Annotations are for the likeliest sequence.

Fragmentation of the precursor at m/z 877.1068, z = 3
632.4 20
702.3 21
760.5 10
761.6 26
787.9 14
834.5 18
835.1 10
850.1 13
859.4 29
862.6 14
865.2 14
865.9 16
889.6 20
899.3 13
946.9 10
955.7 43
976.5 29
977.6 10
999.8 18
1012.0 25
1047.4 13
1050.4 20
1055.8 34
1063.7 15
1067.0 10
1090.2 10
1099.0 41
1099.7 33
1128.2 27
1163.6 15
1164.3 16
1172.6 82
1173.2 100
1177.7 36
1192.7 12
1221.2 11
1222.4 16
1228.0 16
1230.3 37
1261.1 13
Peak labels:
1172.6  y20++
955.7  y16++
1099.0  y19++
1230.3  y21++
1177.7  b20++
1055.8  y18++
976.5  y8
1128.2  b19++
761.6  y6
1012.0  y17++
632.4  y5
889.6  y7
834.5  y14++
999.8  b17++
1063.7  b9 or b18++
899.3  y15++
1192.7  b10-H2O
977.6  y8 iso1
Best candidate: [+57.0215]-IDFSSILETFKDSLSQEQEVTR
Reliability: likely
Measured neutral mass: 2628.299 Da

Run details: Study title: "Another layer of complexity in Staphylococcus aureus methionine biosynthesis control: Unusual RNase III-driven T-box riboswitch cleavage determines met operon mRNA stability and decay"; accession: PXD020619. The biological source of the sample is Staphylococcus aureus subsp. aureus str. Newman. Digestion enzyme: trypsin. Precursor fragmentation: CID. Expect fragment mass errors of up to 0.5 m/z.